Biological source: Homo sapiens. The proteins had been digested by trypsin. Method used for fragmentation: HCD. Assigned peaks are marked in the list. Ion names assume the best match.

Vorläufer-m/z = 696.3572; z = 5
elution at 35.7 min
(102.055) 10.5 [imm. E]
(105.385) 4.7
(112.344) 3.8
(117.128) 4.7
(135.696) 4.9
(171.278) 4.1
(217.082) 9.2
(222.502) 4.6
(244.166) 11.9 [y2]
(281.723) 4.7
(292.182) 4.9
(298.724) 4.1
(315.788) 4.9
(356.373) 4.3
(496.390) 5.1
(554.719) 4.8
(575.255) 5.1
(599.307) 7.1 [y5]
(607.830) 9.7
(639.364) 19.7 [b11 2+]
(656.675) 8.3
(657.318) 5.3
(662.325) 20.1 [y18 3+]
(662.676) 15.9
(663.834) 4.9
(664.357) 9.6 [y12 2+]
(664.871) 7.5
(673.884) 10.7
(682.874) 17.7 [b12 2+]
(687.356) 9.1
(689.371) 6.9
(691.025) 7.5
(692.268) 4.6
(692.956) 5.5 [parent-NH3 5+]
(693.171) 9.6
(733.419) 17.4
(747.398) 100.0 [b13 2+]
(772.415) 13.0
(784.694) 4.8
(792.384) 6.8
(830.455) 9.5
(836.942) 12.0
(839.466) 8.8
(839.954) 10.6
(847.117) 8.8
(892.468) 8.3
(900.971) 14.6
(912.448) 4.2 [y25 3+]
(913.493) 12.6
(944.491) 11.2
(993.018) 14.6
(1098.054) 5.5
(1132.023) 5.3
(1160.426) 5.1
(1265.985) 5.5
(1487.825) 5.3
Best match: FRVRAINVYGTSEPSQESELTTVGEKPEEPK, probability 0.60; or other, probability 0.40
Measured neutral mass: 3476.750 Da